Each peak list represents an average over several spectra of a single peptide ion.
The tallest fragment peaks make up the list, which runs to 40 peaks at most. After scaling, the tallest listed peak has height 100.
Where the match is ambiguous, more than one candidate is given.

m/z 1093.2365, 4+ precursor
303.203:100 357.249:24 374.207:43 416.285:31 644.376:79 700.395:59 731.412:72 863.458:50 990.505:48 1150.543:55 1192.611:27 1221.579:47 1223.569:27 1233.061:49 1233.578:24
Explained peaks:
ion	m/z
y3 +VGK	303.20
y4 +I	416.29
y6 +PM	644.38
y7 +S	731.41
y9 +C[+57.0215]V	990.51
y10 +C[+57.0215]	1150.54
y11 +A	1221.58
b11	1223.57
Rank 1: VSIDTSSLQYENDDLM[+15.9949]RPDFNN[+0.9840]DDYAIAC[+57.0215]C[+57.0215]VSPMIVGK - 20%; or VSIDTSSLQYENDDLM[+15.9949]RPDFN[+0.9840]NDDYAIAC[+57.0215]C[+57.0215]VSPMIVGK - 20%; or VSIDTSSLQYEN[+0.9840]DDLM[+15.9949]RPDFNNDDYAIAC[+57.0215]C[+57.0215]VSPMIVGK - 15%
The peaks do not settle the modification site.

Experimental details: The sample under study is from Escherichia coli. Fragment ions were generated by HCD.